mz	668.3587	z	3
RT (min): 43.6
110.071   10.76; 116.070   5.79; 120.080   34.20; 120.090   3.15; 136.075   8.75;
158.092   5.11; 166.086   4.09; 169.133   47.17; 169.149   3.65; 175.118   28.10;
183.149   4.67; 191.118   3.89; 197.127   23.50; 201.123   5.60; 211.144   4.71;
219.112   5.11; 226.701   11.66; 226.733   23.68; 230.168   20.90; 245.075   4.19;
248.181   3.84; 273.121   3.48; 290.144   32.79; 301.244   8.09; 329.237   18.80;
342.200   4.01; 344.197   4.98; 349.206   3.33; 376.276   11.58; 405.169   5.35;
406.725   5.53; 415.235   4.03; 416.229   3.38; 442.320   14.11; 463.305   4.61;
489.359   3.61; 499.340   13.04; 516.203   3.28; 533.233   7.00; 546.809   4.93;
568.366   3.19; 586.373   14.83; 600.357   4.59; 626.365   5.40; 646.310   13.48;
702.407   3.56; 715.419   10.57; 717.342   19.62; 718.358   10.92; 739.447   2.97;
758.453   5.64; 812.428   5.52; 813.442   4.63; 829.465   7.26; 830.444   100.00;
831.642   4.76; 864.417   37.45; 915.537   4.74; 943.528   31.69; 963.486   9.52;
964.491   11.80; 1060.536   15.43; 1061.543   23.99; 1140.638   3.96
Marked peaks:
175.118 y1 +R
290.144 y2 +D
405.169 y3 +D
533.233 y4 +Q
646.310 y5 +L
717.342 y6 +A
864.417 y7 +F
963.486 y8 +V
1060.536 y9 +P
329.237 b1 +[TMT6plex]-V
442.320 b2 +L
499.340 b3 +G
586.373 b4 +S
715.419 b5 +E
830.444 b6 +D
943.528 b7 +L
158.092 y1-17
273.121 y2-17
516.203 y4-17
568.366 b4-18
812.428 b6-18
301.244 a1
915.537 a7
169.133 internal PV-28
183.149 internal LP-28
191.118 internal FA-28
197.127 internal PV
211.144 internal LP
219.112 internal FA
245.075 internal ED
344.197 internal PVF
415.235 internal PVFA
120.080 Imm-F
230.168 intact tag
718.358 y6 iso1
813.442 b6-18 iso1
Shortlist:
  [TMT6plex]-VLGSEDLPVFALQDDR | confident
Molecular formula: C86[13C]4H144N21[15N]O29
Matched intensity: 75%
Neutral mass: 2002.054 Da

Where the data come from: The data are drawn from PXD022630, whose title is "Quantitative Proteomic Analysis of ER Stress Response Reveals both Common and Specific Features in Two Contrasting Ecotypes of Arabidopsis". Source species: Arabidopsis thaliana. The sample: material: whole seedlings. Cleaved with trypsin. Instrument: Q Exactive; fragmentation: HCD.